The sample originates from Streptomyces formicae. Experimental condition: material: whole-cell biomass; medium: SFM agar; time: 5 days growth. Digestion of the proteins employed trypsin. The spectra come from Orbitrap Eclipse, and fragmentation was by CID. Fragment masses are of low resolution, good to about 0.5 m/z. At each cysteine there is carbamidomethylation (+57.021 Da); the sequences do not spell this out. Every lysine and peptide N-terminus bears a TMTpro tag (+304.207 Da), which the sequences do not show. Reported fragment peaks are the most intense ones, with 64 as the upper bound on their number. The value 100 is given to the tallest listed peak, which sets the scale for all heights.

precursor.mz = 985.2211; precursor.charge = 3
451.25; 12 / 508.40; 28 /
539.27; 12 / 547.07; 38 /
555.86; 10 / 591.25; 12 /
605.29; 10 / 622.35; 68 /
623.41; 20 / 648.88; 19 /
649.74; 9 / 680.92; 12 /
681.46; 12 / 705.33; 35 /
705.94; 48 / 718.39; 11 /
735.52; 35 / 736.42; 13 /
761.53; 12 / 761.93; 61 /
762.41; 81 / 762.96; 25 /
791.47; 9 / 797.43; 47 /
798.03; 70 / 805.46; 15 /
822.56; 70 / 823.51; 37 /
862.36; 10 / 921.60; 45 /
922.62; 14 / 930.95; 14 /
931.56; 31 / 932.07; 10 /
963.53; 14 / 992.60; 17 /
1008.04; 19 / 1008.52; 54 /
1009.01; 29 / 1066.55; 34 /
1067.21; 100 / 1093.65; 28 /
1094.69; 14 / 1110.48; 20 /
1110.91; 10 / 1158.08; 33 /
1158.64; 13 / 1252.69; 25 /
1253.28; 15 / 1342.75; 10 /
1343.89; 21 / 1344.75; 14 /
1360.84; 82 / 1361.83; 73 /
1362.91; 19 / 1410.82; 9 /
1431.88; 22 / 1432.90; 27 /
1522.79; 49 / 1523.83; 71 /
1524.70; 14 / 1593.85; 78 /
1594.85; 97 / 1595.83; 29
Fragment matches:
y1	451.25
y2	508.40
b9^2+	555.86
y3-NH3	605.29
y3	622.35
y3 isotope	623.41
b11^2+	648.88
y11^2+	680.92
b12^2+	705.33
y4-NH3	718.39
y4	735.52
y4 isotope	736.42
b13^2+	761.93
b6	791.47
b14^2+	797.43
y5-NH3	805.46
y5	822.56
y5 isotope	823.51
b7	862.36
y6	921.60
b17^2+	930.95
b8	963.53
y7	992.60
b19-H2O^2+	1008.04
b20^2+	1066.55
y8	1093.65
y8 isotope	1094.69
b9 or b21^2+	1110.48
y11-H2O	1342.75
y11-NH3	1343.89
y11-NH3 isotope	1344.75
y11	1360.84
y11 isotope	1361.83
y12	1431.88
b13	1522.79
b14	1593.85
Candidate sequences:
1. SAEAGAATFADLIAPAVTAVSLNGK (very high, 99%)
PTMs: only the fixed ones | Precursor mass error: -0.1 ppm | Bonds covered: 16 of 24 | Protein: Aminopeptidase N (KY5_2765, A0A291Q8I6) | Protein positions: 53-77 | Residues whose order the peaks leave open: S1-A6, A10-D11, P15-V17